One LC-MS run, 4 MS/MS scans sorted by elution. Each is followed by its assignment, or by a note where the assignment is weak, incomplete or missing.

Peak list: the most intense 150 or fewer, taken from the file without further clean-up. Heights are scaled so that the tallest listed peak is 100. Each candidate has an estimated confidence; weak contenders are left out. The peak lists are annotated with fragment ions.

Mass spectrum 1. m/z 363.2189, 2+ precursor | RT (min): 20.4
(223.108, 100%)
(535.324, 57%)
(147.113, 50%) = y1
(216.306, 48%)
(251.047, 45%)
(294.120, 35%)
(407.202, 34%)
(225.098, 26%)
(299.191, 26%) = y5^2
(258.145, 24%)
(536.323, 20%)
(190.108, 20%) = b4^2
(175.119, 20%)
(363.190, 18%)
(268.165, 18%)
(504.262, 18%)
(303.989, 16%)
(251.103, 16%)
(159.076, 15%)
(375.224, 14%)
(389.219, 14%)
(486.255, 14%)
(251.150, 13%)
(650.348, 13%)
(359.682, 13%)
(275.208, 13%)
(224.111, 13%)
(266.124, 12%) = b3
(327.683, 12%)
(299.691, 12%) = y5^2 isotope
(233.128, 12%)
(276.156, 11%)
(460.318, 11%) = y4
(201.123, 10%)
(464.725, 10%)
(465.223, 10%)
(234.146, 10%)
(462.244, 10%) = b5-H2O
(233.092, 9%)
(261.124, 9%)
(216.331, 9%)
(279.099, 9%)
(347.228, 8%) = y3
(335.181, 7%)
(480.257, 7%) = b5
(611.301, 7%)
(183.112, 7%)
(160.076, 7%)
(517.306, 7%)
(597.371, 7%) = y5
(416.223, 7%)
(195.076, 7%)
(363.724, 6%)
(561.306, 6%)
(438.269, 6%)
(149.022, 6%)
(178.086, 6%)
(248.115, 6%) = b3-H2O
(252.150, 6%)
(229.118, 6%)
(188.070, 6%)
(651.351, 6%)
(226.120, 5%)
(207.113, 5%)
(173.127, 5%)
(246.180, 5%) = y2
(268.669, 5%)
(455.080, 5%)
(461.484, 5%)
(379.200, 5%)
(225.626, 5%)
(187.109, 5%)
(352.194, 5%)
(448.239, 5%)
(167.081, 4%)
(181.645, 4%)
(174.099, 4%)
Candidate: GAHLTVK
Conf.: 95%
Theoretical neutral mass: 724.4232 Da
Bond coverage: 5 of 6
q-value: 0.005
Measured neutral mass: 724.423 Da
Order not shown by the fragments: G1-A2

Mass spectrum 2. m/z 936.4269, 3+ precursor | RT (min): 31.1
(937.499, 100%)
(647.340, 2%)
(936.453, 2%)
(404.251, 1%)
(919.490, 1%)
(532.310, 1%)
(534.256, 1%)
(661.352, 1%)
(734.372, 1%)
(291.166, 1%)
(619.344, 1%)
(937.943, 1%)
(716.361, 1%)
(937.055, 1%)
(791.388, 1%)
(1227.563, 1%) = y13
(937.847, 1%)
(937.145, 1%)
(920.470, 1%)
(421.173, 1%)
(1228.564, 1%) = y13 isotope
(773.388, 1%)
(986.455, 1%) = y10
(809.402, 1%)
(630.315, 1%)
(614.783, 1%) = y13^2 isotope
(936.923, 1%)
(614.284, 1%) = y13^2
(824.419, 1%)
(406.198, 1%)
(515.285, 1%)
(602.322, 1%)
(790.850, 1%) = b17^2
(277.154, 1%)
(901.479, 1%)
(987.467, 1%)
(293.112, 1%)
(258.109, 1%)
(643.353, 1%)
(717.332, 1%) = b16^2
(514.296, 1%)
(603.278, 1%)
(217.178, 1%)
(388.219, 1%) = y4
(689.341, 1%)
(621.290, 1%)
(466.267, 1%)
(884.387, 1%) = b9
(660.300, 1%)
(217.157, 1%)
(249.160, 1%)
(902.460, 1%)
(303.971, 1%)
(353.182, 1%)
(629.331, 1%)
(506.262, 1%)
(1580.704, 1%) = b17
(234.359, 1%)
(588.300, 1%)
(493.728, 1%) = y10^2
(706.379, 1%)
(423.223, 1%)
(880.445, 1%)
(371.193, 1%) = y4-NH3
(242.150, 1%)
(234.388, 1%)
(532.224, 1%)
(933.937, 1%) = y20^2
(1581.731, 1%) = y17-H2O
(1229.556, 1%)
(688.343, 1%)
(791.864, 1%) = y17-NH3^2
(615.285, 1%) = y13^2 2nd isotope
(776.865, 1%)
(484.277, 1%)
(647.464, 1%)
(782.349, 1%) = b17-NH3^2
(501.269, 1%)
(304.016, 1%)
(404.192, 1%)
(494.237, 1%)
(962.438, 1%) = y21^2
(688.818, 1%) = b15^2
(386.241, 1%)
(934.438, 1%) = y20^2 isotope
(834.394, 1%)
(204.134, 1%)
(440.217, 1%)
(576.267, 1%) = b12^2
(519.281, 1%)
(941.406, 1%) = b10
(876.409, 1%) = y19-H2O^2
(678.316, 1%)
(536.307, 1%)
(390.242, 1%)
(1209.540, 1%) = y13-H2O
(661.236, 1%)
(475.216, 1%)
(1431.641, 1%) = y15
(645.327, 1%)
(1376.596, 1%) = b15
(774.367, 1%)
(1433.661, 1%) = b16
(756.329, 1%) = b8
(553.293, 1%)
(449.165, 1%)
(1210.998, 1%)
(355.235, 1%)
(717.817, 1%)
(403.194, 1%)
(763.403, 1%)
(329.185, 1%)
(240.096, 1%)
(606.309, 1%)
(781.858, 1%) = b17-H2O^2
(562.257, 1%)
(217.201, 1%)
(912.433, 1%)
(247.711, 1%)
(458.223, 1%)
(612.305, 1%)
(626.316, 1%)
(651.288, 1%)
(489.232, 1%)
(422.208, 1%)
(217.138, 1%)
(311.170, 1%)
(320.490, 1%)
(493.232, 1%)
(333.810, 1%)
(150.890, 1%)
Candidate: GGP[Oxidation]GERGEQGPP[Oxidation]GPAGFP[Oxidation]GAP[Oxidation]GQNGEP[Oxidation]GAK
Conf.: 35%
Other candidates: something else - 65%
Measured neutral mass: 2806.259 Da

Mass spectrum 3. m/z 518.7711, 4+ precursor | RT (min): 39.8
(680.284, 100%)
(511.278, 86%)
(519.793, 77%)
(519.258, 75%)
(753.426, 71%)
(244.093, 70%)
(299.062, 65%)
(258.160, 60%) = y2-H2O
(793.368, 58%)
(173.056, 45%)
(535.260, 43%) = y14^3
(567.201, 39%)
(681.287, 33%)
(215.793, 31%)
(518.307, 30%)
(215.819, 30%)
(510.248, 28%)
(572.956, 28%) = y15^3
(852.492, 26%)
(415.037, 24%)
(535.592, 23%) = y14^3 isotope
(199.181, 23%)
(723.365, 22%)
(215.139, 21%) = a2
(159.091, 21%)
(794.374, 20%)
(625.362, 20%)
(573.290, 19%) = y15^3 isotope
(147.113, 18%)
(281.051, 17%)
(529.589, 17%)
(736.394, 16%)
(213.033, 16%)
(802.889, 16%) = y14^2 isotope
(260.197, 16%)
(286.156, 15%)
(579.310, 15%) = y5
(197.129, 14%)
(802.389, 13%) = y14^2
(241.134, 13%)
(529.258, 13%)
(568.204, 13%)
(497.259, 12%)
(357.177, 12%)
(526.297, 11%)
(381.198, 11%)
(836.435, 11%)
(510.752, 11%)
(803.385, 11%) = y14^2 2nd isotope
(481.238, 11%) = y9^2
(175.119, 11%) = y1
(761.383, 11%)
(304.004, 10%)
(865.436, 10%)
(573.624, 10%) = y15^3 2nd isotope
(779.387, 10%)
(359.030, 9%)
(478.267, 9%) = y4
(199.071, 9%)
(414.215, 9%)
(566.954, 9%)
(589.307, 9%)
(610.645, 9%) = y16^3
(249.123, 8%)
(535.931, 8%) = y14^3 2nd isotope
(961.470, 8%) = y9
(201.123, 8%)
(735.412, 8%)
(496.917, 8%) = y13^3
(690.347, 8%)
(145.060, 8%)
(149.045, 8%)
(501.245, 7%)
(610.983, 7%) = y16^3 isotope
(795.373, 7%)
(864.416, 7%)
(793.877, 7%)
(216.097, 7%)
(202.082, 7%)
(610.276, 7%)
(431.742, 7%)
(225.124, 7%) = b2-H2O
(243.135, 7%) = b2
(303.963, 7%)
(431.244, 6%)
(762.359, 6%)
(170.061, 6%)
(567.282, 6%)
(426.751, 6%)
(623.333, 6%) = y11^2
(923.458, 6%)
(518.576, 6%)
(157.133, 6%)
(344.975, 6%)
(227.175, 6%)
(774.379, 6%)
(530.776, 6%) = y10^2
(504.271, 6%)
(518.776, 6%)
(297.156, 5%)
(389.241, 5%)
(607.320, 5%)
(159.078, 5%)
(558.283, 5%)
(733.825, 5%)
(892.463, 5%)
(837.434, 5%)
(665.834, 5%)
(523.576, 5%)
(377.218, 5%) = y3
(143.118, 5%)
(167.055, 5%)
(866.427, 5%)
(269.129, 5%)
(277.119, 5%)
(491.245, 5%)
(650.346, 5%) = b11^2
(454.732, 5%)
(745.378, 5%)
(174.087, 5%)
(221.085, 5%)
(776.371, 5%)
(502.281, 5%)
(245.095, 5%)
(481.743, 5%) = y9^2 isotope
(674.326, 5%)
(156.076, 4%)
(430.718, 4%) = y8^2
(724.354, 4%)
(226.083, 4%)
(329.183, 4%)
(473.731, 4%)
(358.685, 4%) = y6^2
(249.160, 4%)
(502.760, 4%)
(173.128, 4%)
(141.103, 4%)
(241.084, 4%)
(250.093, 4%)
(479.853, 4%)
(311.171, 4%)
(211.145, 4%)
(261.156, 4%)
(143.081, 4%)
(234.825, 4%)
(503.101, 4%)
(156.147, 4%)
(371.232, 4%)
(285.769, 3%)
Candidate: ELLIDNEK[Carbamidomethyl]VTSGHTTTTR
Conf.: 85%
Other candidates: something else - 15%
Theoretical neutral mass: 2071.0546 Da
Bond coverage: 14 of 17
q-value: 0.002
Protein: Fibrinogen alpha chain (FGA, P02672)
Measured neutral mass: 2071.055 Da
Order not shown by the fragments: E1-L2, N6-E7

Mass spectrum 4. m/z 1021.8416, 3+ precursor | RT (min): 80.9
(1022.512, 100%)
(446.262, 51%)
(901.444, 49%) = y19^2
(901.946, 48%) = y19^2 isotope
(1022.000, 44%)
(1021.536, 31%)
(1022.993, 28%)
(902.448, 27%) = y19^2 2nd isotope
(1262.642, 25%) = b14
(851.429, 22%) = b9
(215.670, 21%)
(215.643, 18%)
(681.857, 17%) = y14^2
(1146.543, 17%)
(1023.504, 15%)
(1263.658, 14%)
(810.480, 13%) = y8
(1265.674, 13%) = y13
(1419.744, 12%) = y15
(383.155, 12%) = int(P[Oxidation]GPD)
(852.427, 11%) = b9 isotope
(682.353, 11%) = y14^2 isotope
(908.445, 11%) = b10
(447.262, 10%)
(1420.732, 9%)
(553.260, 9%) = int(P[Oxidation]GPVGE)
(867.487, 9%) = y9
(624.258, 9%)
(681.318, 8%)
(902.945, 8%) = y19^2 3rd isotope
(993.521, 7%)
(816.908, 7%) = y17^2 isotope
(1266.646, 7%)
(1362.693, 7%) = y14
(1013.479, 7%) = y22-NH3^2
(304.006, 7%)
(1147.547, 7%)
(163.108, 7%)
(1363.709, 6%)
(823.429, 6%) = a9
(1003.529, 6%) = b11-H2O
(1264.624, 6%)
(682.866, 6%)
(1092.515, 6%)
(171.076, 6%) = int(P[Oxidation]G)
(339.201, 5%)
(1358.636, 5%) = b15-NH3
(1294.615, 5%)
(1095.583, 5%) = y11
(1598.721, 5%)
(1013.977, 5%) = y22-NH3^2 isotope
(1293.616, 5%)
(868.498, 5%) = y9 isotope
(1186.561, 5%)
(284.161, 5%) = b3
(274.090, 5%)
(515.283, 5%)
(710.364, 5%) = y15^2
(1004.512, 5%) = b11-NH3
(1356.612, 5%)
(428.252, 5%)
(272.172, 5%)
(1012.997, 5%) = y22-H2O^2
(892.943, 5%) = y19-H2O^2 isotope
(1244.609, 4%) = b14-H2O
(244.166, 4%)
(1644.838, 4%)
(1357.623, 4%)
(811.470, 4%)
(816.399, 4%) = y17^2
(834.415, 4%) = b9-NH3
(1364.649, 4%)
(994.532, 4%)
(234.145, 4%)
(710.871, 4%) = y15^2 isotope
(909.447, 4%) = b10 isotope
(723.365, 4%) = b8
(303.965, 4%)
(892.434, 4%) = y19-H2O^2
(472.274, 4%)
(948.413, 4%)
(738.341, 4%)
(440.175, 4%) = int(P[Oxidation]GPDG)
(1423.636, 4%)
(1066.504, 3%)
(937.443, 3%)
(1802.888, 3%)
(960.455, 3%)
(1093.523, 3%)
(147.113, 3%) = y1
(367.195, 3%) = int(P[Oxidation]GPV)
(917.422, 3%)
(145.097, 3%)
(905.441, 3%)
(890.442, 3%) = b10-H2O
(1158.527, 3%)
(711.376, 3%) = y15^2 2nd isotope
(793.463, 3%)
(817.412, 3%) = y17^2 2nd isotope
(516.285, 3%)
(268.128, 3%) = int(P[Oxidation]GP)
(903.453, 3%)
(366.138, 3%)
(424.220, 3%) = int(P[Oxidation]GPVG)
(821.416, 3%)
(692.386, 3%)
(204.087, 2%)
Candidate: GIP[Oxidation]GPVGEQGLP[Oxidation]GAP[Oxidation]GPDGPP[Oxidation]GPMGPP[Oxidation]GLP[Oxidation]GLK
Conf.: 35%
Other candidates: something else - 65%
Measured neutral mass: 3062.503 Da

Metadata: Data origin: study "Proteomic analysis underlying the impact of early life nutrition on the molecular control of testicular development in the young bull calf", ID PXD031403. The sample was prepared from Bos taurus. Holstein bull calves were fed a high or moderate plane of nutrition for the first 12 weeks of life. Testes parenchyma proteomes were compared to see how early life nutrition affects testicular development. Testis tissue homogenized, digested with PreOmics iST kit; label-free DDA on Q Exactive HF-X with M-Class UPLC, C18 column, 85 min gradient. Enzymatic digestion was performed using trypsin. Ions fragmented via HCD.